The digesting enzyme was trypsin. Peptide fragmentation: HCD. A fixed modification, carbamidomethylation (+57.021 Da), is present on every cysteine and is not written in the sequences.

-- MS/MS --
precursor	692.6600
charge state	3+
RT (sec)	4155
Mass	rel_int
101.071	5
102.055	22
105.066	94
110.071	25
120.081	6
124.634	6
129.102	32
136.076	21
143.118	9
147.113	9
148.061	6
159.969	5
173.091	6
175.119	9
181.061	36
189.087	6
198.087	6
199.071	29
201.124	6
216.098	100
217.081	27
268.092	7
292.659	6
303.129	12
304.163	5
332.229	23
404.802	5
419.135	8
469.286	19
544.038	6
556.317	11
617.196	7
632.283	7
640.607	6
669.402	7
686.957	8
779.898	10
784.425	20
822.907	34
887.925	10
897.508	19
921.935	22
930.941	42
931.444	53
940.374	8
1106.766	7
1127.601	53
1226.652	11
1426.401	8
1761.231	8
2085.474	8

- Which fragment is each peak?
  y1 (147.113), y3 (332.229), y4 (469.286), y5 (556.317), y6 (669.402), y7 (784.425), y8 (897.508), y10 (1127.601), y15^2 (822.907), y17^2 (930.941), b2 (216.098), b3 (303.129), y1-H2O (129.102), y17-H2O^2 (921.935), b2-H2O (198.087), b2-NH3 (199.071), int SE-CO (189.087), int VT (201.124), int SE (217.081), imm(Q) (101.071), imm(E) (102.055), imm(H) (110.071), y17^2 M+1 (931.444)

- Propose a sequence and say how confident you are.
  #1 SQSESSDEVTELDLSHGKK: very strong

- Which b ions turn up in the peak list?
  b2 and b3.